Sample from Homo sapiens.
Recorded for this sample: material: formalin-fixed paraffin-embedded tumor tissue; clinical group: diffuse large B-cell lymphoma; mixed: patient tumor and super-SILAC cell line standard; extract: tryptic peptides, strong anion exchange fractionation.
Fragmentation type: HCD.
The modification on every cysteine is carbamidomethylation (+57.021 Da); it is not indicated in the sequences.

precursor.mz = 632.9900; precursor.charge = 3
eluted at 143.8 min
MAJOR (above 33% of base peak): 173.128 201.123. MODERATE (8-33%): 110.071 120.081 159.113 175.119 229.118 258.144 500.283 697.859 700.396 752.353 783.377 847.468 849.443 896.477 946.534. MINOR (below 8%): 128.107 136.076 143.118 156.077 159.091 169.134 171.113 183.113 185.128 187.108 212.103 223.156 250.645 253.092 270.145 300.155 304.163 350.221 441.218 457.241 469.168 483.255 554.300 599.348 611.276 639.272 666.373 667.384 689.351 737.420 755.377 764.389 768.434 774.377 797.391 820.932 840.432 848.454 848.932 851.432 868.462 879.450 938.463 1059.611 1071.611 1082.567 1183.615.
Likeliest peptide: SLSVDPNTWQTLLHER picked at isotope +1 - 90%
Mods: none
Calculated monoisotopic mass: 1894.9537 Da
Matched intensity: 54%
Cleavages seen: 12 of 15
Species: Homo sapiens
Precursor neutral mass: 1895.948 Da (M+1 peak)
Order not fixed by the main ion series: S1-L2, S3-V4, P6-N7
Fragment assignments:
a2 173.128
b2 201.123
y11²⁺ 697.859
y7 896.477
y1 175.119
int(SV-CO) 159.113
imm H 110.071
int(PN) 212.103
y4 554.300
y8 1082.567
y6 768.434
y3 441.218
b3-H2O 270.145
y11-NH3²⁺ 689.351
y5 667.384
y12²⁺ 755.377
int(SV) 187.108
y2 304.163
b2-H2O 183.113
imm W 159.091
y9 1183.615